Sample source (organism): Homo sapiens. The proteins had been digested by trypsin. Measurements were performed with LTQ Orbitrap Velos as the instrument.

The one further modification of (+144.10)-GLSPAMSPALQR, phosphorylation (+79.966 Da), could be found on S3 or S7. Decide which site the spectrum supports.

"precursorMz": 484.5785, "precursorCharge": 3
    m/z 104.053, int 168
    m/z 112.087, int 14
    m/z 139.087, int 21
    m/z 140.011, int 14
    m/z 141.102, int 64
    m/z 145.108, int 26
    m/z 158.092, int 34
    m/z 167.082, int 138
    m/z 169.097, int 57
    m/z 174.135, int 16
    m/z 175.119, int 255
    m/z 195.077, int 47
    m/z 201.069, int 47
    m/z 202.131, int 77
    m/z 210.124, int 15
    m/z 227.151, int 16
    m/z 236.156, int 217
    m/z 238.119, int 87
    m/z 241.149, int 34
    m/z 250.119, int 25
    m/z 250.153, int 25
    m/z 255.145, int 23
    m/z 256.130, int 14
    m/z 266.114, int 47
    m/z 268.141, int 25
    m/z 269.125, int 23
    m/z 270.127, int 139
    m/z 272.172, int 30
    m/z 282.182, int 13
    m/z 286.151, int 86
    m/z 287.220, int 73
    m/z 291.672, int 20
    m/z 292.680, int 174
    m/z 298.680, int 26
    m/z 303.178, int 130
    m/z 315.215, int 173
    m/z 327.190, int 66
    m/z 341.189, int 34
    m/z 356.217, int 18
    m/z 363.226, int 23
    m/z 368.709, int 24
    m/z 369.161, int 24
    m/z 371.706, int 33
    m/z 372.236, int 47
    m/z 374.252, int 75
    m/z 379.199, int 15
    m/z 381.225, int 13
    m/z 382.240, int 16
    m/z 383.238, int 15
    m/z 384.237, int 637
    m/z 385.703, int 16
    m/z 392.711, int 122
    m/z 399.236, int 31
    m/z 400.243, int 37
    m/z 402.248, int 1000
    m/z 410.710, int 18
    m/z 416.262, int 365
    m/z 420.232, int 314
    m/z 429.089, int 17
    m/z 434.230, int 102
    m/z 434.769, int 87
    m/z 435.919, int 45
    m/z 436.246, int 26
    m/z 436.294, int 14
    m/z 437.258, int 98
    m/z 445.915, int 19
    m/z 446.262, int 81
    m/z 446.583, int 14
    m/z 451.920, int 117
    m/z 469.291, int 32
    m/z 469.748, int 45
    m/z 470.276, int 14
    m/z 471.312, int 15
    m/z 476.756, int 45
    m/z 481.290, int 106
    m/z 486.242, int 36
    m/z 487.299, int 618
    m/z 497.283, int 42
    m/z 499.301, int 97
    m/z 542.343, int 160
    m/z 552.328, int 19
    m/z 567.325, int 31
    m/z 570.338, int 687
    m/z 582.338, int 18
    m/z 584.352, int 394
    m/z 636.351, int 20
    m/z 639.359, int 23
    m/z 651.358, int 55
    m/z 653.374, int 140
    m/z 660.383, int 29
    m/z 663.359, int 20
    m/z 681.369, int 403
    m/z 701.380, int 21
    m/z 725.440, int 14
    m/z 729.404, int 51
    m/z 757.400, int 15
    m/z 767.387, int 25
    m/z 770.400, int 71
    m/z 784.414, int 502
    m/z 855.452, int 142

Putting the modification on S7 matches b3+ at 402.248, b4+ at 499.301 and b5+ at 570.338; putting it on S3 does not. The site of modification is S7; the peptide is (+144.10)-GLSPAMS(+79.97)PALQR.

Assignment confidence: confident, 99%
Interpreted peaks:
  402.248 b3+
  570.338 b5+
  384.237 b3-H2O+
  487.299 y4+
  784.414 y7-H3PO4+
  584.352 y5+
  416.262 y3+
  175.119 y1+
  292.680 y5++
  315.215 b2+
  104.053 M immonium
  542.343 a5+
  855.452 y8-H3PO4+
  653.374 y6-H3PO4+
  303.178 y2+
  392.711 y7-H3PO4++
  451.920 precursor-H3PO4+++
  481.290 b4-H2O+
  499.301 b4+
  238.119 int SPA-H2O
  286.151 y2-NH3+
  202.131 b1+
  374.252 a3+
  287.220 a2+
  770.400 b7-H3PO4+
  327.190 y6-H3PO4++
  141.102 int PA-CO
  169.097 int PA
  476.756 y9-H3PO4++
  158.092 y1-NH3+
  469.291 y4-H2O+
  567.325 y5-NH3+
  399.236 y3-NH3+
  145.108 tag ion
  701.380 b6+
  552.328 b5-H2O+
  174.135 a1+
  471.312 a4+
  470.276 y4-NH3+
  112.087 R-NH3 immonium
  256.130 int SPA
  282.182 int PAL